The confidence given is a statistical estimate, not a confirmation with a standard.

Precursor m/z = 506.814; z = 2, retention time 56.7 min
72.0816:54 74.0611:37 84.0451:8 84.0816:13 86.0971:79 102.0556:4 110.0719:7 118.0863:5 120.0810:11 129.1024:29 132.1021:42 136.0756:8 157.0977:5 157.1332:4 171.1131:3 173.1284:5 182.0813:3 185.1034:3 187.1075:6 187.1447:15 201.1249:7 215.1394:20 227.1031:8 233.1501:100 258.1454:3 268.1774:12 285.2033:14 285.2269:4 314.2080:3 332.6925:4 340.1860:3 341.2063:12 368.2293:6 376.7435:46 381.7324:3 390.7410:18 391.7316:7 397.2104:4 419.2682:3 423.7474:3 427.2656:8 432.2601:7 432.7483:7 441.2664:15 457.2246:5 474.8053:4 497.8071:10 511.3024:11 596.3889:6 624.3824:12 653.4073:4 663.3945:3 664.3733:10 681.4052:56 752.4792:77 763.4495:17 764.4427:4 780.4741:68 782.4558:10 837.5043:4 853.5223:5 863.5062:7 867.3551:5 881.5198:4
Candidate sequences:
1. KRPELGVTL 99%
Modifications: none; Calculated monoisotopic mass: 1011.6077 Da; Matched intensity: 82%; Protein: Glycogenin-1 (GYG1, P46976); Protein positions: 76-84; Taxon: Homo sapiens; Observed mass: 1011.613 Da
Peak annotations:
  72.0816 imm V
  74.0611 imm T
  84.0451 imm E-H2O
  84.0816 imm K-NH3
  86.0971 imm L/I
  102.0556 imm E
  129.1024 internal GV-CO
  132.1021 y1
  157.0977 internal GV
  171.1131 internal LG
  173.1284 internal VT-CO
  201.1249 internal VT
  215.1394 y2-H2O
  227.1031 internal PE
  233.1501 y2
  258.1454 internal GVT
  268.1774 b2-NH3
  285.2033 b2
  314.2080 y3-H2O
  332.6925 b6-NH3++
  340.1860 internal PEL
  341.2063 b6++
  381.7324 b7-H2O++
  390.7410 b7++
  397.2104 internal PELG
  432.2601 b8-H2O++
  432.7483 b8-NH3++
  441.2664 b8++
  497.8071 precursor-H2O++
  511.3024 b4
  596.3889 a5
  624.3824 b5
  653.4073 a6
  663.3945 b6-H2O
  664.3733 b6-NH3
  681.4052 b6
  752.4792 a7
  763.4495 b7-NH3
  780.4741 b7
  853.5223 a8
  863.5062 b8-H2O
  881.5198 b8

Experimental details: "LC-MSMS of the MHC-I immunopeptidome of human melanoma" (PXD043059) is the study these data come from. The biological source of the sample is Homo sapiens. Keep in mind that nobody digested this sample with a protease before measuring it. Data were collected on orbitrap.